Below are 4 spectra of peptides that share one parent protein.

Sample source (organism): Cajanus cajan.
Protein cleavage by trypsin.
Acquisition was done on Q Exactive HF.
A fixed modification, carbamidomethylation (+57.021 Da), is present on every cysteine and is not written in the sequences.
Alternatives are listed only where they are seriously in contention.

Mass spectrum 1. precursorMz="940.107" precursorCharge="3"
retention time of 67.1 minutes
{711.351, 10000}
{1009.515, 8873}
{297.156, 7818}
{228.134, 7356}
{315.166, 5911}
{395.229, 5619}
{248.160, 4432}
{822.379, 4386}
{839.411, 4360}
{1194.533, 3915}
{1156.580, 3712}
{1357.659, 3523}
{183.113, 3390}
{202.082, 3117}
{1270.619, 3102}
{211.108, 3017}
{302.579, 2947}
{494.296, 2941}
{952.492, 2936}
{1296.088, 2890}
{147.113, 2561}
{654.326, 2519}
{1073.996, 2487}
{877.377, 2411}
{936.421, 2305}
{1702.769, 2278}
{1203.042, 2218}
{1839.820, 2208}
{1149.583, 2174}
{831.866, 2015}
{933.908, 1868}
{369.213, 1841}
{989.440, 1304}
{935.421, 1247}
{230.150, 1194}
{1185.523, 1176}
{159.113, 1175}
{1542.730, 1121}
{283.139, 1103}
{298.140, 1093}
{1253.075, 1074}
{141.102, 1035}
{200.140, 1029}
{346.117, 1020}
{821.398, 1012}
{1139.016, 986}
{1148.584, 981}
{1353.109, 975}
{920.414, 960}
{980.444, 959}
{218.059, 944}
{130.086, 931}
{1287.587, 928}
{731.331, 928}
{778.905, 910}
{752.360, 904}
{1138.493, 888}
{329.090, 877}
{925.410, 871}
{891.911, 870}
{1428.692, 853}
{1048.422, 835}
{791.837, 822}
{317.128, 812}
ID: INSVEEGIHHCNASNFGLQGCVFTK, probability 99%
Peak identities:
- 130.09: y1-NH3
- 147.11: y1
- 200.14: a2
- 202.08: internal-NS
- 211.11: b2-NH3
- 218.06: internal-GC
- 228.13: b2
- 230.15: y2-H2O
- 248.16: y2
- 297.16: b3-H2O
- 298.14: b3-NH3
- 315.17: b3
- 317.13: internal-GCV
- 346.12: internal-CNA
- 395.23: y3
- 494.30: y4
- 654.33: y5
- 711.35: y6
- 731.33: b13 2+
- 821.40: y7-H2O
- 822.38: y7-NH3
- 831.87: b15 2+
- 839.41: y7
- 920.41: y16 2+
- 925.41: b17-NH3 2+
- 933.91: b17 2+
- 952.49: y8
- 980.44: y17-NH3 2+
- 1009.52: y9
- 1074.00: y19 2+
- 1156.58: y10
- 1194.53: y21-NH3 2+
- 1203.04: y21 2+
- 1270.62: y11
- 1287.59: y23-NH3 2+
- 1296.09: y23 2+
- 1353.11: y24 2+
- 1357.66: y12
- 1428.69: y13
- 1542.73: y14
- 1702.77: y15
- 1839.82: y16

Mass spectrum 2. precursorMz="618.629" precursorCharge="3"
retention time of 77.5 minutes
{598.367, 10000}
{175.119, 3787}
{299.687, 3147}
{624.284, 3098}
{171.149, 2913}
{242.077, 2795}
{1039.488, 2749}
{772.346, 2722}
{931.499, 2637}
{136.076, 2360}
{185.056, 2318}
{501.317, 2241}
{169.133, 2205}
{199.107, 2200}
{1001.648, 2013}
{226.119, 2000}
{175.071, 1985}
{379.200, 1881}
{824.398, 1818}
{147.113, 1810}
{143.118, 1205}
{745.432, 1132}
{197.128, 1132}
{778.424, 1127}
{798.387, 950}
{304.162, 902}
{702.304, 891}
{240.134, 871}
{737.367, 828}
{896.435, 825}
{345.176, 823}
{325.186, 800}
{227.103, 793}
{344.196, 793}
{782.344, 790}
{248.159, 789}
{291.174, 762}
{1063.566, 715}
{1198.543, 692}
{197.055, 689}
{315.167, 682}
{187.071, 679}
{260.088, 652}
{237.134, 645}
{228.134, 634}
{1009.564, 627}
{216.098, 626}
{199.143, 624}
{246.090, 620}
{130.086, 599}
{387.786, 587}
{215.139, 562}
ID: DSGIGSQGITNSINMMTK, probability 99%
Peak identities:
- 130.09: y1-NH3
- 147.11: y1
- 175.07: a2
- 185.06: b2-H2O
- 228.13: internal-GIG
- 242.08: b3-H2O
- 248.16: y2
- 260.09: b3
- 315.17: internal-NSI
- 379.20: y3
- 624.28: y5
- 702.30: b8
- 737.37: y6
- 824.40: y7
- 1039.49: y9

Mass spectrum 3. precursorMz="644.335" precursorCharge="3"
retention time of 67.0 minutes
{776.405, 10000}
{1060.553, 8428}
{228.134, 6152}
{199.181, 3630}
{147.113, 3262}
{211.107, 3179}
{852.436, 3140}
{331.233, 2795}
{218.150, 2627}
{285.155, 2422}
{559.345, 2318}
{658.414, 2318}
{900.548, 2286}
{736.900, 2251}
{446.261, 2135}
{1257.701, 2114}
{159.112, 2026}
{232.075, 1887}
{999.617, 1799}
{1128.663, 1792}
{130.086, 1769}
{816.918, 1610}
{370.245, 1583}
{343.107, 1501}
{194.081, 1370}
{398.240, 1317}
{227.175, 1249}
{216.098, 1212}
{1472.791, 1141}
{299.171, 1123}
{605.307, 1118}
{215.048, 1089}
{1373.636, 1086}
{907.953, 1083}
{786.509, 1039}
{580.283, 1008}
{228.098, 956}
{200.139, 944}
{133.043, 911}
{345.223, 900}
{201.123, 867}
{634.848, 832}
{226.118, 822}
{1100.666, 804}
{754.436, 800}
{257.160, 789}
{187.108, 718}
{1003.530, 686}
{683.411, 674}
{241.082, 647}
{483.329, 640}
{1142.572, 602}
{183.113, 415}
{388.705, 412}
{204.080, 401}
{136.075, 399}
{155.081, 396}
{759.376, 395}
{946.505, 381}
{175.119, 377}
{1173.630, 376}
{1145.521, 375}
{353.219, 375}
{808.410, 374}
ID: VQACSQEEVNKVIDLAK, probability 99%
Peak identities:
- 130.09: y1-NH3
- 133.04: imm. C(cam)
- 147.11: y1
- 200.14: a2
- 201.12: y2-NH3
- 204.08: internal-AC-CO
- 211.11: b2-NH3
- 216.10: internal-SQ
- 218.15: y2
- 228.13: b2
- 232.08: internal-AC
- 299.17: b3
- 331.23: y3
- 446.26: y4
- 559.35: y5
- 658.41: y6
- 736.90: y13 2+
- 786.51: y7
- 808.41: y14-NH3 2+
- 816.92: y14 2+
- 852.44: y15 2+
- 900.55: y8
- 907.95: y16-NH3 2+
- 999.62: y9
- 1128.66: y10
- 1257.70: y11
- 1472.79: y13
Probable second peptide in the scan: IIGGGLPVGAYGGR/2 at m/z 643.86, with y1 175.12, b2 227.18, b5 398.24, y6 580.28, y8 776.41, y10 946.51, y11 1003.53, y12 1060.55, y13 1173.63

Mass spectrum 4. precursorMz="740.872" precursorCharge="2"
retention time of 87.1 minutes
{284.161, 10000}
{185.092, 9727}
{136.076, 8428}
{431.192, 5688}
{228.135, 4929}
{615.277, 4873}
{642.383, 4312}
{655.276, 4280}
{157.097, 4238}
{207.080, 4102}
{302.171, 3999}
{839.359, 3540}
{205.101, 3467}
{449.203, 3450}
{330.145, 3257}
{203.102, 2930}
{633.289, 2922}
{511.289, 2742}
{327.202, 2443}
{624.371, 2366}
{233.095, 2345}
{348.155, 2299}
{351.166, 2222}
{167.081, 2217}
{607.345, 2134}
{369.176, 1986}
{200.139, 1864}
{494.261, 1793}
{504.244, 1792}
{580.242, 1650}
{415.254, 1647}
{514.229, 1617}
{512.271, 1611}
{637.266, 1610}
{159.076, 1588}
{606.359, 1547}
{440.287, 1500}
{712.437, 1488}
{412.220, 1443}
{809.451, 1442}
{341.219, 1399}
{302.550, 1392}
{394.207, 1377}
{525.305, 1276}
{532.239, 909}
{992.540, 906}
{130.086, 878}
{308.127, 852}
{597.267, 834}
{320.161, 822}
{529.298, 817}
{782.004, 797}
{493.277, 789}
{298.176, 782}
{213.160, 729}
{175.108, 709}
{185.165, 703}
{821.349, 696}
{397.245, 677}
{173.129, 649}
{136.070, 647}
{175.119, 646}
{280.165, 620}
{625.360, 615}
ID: TTVINLPSPSYTMG, probability 99%
Peak identities:
- 136.08: imm. Y
- 175.11: a2
- 185.09: b2-H2O
- 185.17: internal-VI-CO
- 200.14: internal-IN-CO
- 203.10: b2
- 205.10: internal-TM-CO
- 207.08: y2
- 213.16: internal-VI
- 228.14: internal-IN
- 233.10: internal-TM
- 280.17: internal-LPS-H2O
- 284.16: b3-H2O
- 298.18: internal-LPS
- 302.17: b3
- 308.13: y3
- 327.20: internal-VIN
- 330.15: internal-PSY-H2O
- 341.22: internal-INL
- 348.16: internal-PSY
- 369.18: internal-PSPS
- 397.25: b4-H2O
- 412.22: internal-NLPS
- 415.25: b4
- 440.29: internal-VINL
- 449.20: internal-PSYT
- 511.29: b5-H2O
- 512.27: b5-NH3
- 529.30: b5
- 532.24: internal-PSPSY
- 580.24: internal-PSYTM
- 624.37: b6-H2O
- 625.36: b6-NH3
- 633.29: internal-PSPSYT
- 637.27: y6-H2O
- 642.38: b6
- 655.28: y6
- 821.35: y8-H2O
- 839.36: y8
- 992.54: b10-H2O

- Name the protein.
  NADP-dependent glyceraldehyde-3-phosphate dehydrogenase (KK1_038102, A0A151RDE3).

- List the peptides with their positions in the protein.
  VQACSQEEVNKVIDLAK (48-64), INSVEEGIHHCNASNFGLQGCVFTK (403-427), DSGIGSQGITNSINMMTK (464-481), TTVINLPSPSYTMG (484-497).

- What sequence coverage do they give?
  A total of 74 of 497 residues (15%).